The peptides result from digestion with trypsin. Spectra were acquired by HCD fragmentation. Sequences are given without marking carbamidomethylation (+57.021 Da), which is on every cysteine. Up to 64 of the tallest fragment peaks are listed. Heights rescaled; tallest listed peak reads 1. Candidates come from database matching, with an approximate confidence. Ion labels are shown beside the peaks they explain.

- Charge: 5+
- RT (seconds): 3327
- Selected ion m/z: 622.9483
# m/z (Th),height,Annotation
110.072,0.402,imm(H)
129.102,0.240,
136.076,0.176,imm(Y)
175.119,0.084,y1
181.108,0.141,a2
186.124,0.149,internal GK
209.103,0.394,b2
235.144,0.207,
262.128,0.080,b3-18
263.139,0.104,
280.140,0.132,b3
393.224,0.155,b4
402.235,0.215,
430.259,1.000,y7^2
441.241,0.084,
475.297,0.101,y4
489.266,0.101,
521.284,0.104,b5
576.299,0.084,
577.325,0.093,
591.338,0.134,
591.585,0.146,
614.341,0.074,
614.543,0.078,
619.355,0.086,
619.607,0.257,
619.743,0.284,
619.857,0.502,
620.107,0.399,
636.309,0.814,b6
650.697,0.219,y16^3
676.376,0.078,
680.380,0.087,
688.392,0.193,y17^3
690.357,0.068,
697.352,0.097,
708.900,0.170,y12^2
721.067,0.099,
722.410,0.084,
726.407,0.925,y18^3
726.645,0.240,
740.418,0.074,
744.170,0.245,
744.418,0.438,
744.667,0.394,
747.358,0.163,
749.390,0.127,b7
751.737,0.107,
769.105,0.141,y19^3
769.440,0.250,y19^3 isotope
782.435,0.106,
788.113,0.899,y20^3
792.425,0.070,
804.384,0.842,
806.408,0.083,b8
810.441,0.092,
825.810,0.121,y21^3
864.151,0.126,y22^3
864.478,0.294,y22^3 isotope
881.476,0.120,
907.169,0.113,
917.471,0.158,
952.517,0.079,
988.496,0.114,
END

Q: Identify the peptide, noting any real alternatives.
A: HAALQDIGKNIYTIREVVTEIRDKATR, probability 0.99

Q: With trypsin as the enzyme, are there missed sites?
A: The enzyme failed to cut after K9, R15, R22 and K24, giving a count of 4.